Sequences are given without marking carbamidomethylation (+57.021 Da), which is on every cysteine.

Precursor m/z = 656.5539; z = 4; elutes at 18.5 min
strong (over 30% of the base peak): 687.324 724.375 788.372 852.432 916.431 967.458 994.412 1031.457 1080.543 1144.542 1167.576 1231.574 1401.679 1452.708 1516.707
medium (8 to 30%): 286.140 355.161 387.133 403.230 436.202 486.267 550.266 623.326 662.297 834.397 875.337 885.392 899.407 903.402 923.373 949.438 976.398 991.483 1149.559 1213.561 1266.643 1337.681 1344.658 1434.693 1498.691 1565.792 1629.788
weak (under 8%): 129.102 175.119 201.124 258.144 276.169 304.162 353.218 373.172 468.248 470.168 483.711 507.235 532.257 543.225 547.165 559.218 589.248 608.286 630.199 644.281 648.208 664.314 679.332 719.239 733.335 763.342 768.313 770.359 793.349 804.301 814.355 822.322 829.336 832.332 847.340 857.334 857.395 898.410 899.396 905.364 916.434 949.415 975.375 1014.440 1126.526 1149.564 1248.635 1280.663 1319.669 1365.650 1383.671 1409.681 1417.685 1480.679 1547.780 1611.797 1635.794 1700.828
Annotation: 175.119 = y1; 201.124 = int(LS); 258.144 = int(GLS); 276.169 = b2; 286.140 = int(IDG); 304.162 = y2; 373.172 = int(DGLS); 387.133 = int(CPE); 403.230 = y3; 436.202 = b3; 486.267 = y4-CH4SO; 532.257 = y4-H2O; 547.165 = int(CPEC); 550.266 = y4; 559.218 = int(PECTA); 623.326 = y5-CH4SO; 644.281 = b5-H2O; 662.297 = b5; 664.314 = y11-NH3 2+; 687.324 = y5; 724.375 = y6-CH4SO; 770.359 = y6-H2O; 788.372 = y6; 822.322 = b6; 852.432 = y7-CH4SO; 899.407 = y7-NH3; 905.364 = b7-H2O; 916.431 = y7; 923.373 = b7; 967.458 = y8-CH4SO; 976.398 = b8-H2O; 994.412 = b8; 1014.440 = y8-NH3; 1031.457 = y8; 1080.543 = y9-CH4SO; 1126.526 = y9-H2O; 1144.542 = y9; 1167.576 = y10-CH4SO; 1213.561 = y10-H2O; 1231.574 = y10; 1280.663 = y11-CH4SO; 1337.681 = y12-CH4SO; 1344.658 = y11; 1383.671 = y12-H2O; 1401.679 = y12; 1452.708 = y13-CH4SO; 1498.691 = y13-H2O; 1516.707 = y13; 1565.792 = y14-CH4SO; 1629.788 = y14; 1700.828 = y15
Sequences that fit:
- FKCPECTAIDGLSLDQTHM(ox)VER	high
Mods: oxidation on M19; Chemical formula: C109H175N31O38S3; Precursor error: -0.4 ppm; Explained intensity: 79%; From protein: Exostosin-2 (EXT2, Q93063)

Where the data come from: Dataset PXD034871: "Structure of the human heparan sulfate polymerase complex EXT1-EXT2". Source organism: Homo sapiens. Quality control of a purified recombinant human EXT1-EXT2 heparan sulfate polymerase complex, secreted from FreeStyle 293-F cells, before cryo-EM structure determination. A single proteomic run of the purified protein was made to confirm its composition. Sample details: strain: FreeStyle 293-F; material: purified recombinant protein complex (EXT1-EXT2); genotype: co-expression of N-terminally truncated EXT1 and EXT2 (His-tagged, secreted); extract: in-gel trypsin digest. The digestion used trypsin. Instrument of acquisition: Q Exactive.